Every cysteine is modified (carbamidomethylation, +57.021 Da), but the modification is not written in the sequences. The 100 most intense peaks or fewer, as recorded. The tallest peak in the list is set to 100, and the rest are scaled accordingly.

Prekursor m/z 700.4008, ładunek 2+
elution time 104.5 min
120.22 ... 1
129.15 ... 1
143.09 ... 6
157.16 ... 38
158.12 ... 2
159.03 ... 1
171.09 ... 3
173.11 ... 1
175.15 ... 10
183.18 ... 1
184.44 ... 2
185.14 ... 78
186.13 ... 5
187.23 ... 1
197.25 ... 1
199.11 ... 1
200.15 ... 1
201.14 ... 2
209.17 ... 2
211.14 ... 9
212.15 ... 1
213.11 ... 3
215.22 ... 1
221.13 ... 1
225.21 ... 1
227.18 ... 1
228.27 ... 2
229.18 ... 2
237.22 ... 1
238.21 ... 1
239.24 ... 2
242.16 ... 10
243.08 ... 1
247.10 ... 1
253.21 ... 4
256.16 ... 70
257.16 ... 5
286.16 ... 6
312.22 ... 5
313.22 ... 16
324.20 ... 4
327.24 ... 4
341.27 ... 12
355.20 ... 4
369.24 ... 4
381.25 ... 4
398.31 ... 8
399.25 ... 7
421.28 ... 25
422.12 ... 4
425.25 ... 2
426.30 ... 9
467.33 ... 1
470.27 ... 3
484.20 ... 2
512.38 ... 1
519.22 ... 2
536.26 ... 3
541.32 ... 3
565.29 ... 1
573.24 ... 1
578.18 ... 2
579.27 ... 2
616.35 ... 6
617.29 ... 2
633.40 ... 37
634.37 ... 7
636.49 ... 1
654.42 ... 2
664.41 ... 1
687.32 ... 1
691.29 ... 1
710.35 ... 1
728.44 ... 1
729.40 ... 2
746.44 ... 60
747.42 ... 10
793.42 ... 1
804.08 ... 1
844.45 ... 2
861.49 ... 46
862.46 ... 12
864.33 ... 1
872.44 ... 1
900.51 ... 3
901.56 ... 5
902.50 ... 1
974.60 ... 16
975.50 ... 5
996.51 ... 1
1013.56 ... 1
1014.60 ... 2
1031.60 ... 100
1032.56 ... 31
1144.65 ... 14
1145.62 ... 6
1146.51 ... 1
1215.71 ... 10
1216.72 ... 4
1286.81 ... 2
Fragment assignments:
m/z 1031.60: y9
m/z 185.14: b2
m/z 256.16: b3
m/z 746.44: y6
m/z 861.49: y7
m/z 157.16: a2 or y1-H2O
m/z 633.40: y5
m/z 1032.56: y9 13C
m/z 421.28: y3
m/z 974.60: y8
m/z 1144.65: y10
m/z 341.27: a4
m/z 862.46: y7 13C
m/z 175.15: y1
m/z 1215.71: y11
m/z 747.42: y6 13C
m/z 426.30: b5
m/z 398.31: a5
m/z 634.37: y5 13C
m/z 616.35: y5-NH3
m/z 1145.62: y10 13C
m/z 975.50: y8 13C
m/z 369.24: b4
m/z 1216.72: y11 13C
m/z 422.12: y3 13C
m/z 536.26: y4
m/z 228.27: a3
m/z 1014.60: y9-NH3
m/z 729.40: y6-NH3
m/z 617.29: y5-NH3 13C
Call: LAAIGIDLPDVFR
Est. probability: 99%
Modified residues: none
Elemental formula: C65H106N16O18
Calculated mass: 1398.7871 Da
Error: -0.0 ppm
Share of listed intensity explained: 79%
Bond coverage: 10 of 12
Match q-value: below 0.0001
Protein: Transaldolase (tal, A0QWX9)
Protein's organism: Mycolicibacterium smegmatis
Order not shown by the fragments: L1-A2, V11-F12

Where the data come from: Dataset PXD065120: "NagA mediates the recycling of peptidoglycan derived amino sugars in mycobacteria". The sample comes from Mycolicibacterium smegmatis. The protease used was trypsin. MS instrument: Orbitrap Fusion. Fragments were measured at unit resolution, so match them within 0.5 m/z.